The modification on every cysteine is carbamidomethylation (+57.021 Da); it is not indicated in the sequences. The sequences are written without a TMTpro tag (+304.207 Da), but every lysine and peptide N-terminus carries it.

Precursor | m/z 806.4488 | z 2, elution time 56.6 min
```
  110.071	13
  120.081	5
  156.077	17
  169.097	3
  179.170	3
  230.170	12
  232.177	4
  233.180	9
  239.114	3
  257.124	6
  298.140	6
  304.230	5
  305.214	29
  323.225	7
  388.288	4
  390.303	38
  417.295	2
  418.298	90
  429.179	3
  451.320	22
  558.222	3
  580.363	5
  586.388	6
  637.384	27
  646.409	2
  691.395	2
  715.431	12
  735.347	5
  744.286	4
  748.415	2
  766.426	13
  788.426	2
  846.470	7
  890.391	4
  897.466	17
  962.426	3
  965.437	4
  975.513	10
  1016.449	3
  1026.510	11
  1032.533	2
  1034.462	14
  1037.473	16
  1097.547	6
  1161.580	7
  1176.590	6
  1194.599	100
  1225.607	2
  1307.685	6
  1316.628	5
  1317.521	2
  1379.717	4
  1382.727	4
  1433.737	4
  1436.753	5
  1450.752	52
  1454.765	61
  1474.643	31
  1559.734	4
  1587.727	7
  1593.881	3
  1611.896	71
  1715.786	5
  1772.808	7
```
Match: LPAEMEGEK (almost certain)
Modified residues: only the fixed ones | Intensity explained: 58% | Cleavages seen: 8 of 8 | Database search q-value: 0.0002 | Protein's organism: Rattus norvegicus | Order not fixed by the main ion series: none
What each peak is: y8 (1194.599); b1 (418.298); prec (1611.896); a1 (390.303); intact tag (305.214); y3 (637.384); y1 (451.320); y5 (897.466); y4 (766.426); b4 (715.431); y6 (1026.510); b6 (975.513); b8 (1161.580); b5 (846.470); int(PAE) (298.140); y8-H2O (1176.590); y7 (1097.547); b3 (586.388); y2 (580.363); int(PAEME) (558.222); int(PAEM) (429.179); int(PA) (169.097); b7 (1032.533); y4-H2O (748.415)

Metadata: Sample organism: Rattus norvegicus. Sample conditions: material: hippocampus; time: aged (70 weeks old at start); tmt mix: ethanol gavage and water gavage rats; fraction: 21. Enzymatic digestion was performed using trypsin. The peptides were measured on Q Exactive HF.